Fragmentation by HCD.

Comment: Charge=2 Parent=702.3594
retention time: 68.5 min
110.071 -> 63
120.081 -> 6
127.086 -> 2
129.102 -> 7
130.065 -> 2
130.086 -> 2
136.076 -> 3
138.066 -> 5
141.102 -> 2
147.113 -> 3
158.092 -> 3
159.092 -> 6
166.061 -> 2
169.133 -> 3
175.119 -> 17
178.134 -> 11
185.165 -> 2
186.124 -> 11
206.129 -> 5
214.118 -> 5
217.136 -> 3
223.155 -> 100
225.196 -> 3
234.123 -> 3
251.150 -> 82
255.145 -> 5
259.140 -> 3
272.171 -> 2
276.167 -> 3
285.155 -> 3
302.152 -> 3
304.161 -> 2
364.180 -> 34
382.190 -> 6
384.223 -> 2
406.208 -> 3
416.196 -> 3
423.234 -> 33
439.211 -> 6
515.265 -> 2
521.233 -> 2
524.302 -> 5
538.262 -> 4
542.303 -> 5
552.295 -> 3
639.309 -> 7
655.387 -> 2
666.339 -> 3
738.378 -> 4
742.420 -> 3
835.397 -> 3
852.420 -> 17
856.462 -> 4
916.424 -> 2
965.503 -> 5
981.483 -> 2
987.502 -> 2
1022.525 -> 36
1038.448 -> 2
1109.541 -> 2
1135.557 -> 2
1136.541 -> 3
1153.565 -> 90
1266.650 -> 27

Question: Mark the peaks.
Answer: 110.071 -> immonium H, 120.081 -> immonium F, 158.092 -> y1-NH3+, 175.119 -> y1+, 186.124 -> NV-CO internal, 214.118 -> NV internal, 223.155 -> a2+, 251.150 -> b2+, 259.140 -> y2-NH3+, 276.167 -> y2+, 285.155 -> GIN internal, 302.152 -> LMG internal, 364.180 -> b3-H2O+, 382.190 -> b3+, 384.223 -> GINV internal, 406.208 -> y3-NH3+, 416.196 -> MGIN internal, 423.234 -> y3+, 439.211 -> b4+, 521.233 -> y4-NH3+, 524.302 -> a5+, 538.262 -> y4+, 552.295 -> b5+, 639.309 -> y5+, 666.339 -> b6+, 738.378 -> y6+, 835.397 -> y7-NH3+, 852.420 -> y7+, 965.503 -> y8+, 981.483 -> b9+, 1022.525 -> y9+, 1135.557 -> y10-H2O+, 1136.541 -> y10-NH3+, 1153.565 -> y10+, 1266.650 -> y11+

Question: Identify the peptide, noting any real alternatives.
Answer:
#1 HLMGINVTDFTR - 0.99